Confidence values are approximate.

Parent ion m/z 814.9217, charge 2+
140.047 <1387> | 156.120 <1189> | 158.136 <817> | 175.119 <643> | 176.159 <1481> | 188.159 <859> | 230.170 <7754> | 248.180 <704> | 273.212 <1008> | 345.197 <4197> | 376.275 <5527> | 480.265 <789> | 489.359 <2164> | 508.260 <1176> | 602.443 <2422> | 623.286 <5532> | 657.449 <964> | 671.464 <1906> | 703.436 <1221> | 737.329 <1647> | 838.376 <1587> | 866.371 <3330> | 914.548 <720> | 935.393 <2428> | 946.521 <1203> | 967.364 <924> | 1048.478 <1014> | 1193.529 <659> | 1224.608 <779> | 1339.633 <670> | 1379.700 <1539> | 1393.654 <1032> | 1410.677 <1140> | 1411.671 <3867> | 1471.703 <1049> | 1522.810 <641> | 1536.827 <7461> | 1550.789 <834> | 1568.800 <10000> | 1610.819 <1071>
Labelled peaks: 376.275 y1, 489.359 y2, 602.443 y3, 345.197 b1, 508.260 b2, 623.286 b3, 737.329 b4, 866.371 b5, 480.265 a2, 838.376 a5, 230.170 cleaved tag
Sequence: (tmt)-DYDNEC(cam)LLK(tmt) isolated at M+1, fairly confident
Matched intensity: 42%
Bond coverage: 8 of 8
Order taken from the database: none

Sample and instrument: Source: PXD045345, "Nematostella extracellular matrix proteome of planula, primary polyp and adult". The sample originates from Nematostella vectensis. Recorded for this sample: material: decellularized mesoglea (extracellular matrix). The digestion used trypsin. Which instrument? Q Exactive.